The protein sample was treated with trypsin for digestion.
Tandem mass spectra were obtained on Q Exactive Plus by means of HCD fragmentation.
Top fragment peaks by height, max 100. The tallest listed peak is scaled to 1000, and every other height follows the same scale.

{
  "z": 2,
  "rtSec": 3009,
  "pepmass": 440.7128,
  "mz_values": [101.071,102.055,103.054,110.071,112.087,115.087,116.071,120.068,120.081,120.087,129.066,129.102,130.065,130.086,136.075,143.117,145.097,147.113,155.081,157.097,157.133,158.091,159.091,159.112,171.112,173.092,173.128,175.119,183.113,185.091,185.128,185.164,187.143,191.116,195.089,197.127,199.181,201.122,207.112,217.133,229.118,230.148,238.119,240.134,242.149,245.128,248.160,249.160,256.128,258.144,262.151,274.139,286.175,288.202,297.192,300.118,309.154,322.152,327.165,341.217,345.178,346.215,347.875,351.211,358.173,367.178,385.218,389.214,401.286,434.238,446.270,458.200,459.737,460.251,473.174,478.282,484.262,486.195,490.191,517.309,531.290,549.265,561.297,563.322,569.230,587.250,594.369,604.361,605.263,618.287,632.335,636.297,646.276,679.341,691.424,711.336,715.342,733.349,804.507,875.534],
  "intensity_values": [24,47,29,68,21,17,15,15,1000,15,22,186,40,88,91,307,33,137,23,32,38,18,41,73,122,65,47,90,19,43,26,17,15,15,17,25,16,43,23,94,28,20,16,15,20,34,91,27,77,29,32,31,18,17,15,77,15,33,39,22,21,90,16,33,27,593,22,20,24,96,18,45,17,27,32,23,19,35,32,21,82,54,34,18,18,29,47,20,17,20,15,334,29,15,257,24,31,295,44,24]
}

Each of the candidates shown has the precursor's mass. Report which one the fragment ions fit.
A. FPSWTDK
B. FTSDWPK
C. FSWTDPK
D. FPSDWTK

The answer is D. Match counts for b and y ions: 6 for A, 3 for B, 3 for C and 8 for D.

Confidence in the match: very strong
Annotated peaks: 147.11 is y1 +K, 248.16 is y2 +T, 434.24 is y3 +W, 549.27 is y4 +D, 636.30 is y5 +S, 733.35 is y6 +P, 367.18 is y6 2+, 245.13 is b2 +FP, 129.10 is y1-H2O, 130.09 is y1-NH3, 230.15 is y2-H2O, 618.29 is y5-H2O, 715.34 is y6-H2O, 358.17 is y6-H2O 2+, 217.13 is a2, 157.10 is internal PS-CO, 185.09 is internal PS, 300.12 is internal PSD, 486.20 is internal PSDW, 490.19 is internal SDWT, 120.08 is immonium F, 159.09 is immonium W